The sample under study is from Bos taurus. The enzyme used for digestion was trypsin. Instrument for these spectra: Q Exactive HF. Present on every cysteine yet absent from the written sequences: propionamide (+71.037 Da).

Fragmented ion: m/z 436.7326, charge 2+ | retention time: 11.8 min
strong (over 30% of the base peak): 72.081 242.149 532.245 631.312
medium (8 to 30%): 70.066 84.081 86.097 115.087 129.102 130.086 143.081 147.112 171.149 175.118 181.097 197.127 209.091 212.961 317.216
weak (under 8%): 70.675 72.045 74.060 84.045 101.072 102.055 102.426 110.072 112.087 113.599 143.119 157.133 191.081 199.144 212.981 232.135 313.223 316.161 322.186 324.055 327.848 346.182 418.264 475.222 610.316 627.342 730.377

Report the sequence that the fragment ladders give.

The neutral mass is 871.451 Da for the 2+ precursor at m/z 436.7326.

In the y series, reading runs from the C-terminus and begins at water plus a proton (19.018):
y1 175.118: +156.100 = R
y3 346.182: +171.064 = possibly G + N (order not shown)
y4 475.222: +129.040 = E
y5 532.245: +57.023 = G
y6 631.312: +99.067 = V
y7 730.377: +99.065 = V
Intact peptide (MH+) less the final y ion: 142.08 = maybe A + A

b fragments, read from the N-terminus, starting with one proton (1.007):
b2 143.081: +142.074 = maybe A + A
b3 242.149: +99.068 = V

Reading, N- to C-terminus: (142.074 Da)VVGE(171.064 Da)R (unresolved stretches are given as masses).

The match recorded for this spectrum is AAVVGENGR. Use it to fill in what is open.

142.074 = AA (calculated 142.074)
171.064 = NG (calculated 171.064)
Calculated mass 871.451 Da; observed 871.451 Da.

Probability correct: 99%
Annotation:
V immonium: 72.081
E-H2O immonium: 84.045
E immonium: 102.055
R-NH3 immonium: 112.087
a2: 115.087
b2: 143.081
VV-CO internal: 171.149
y1: 175.118
VV internal: 199.144
b3: 242.149
y6++: 316.161
y3: 346.182
y4: 475.222
y5: 532.245
y6: 631.312
y7: 730.377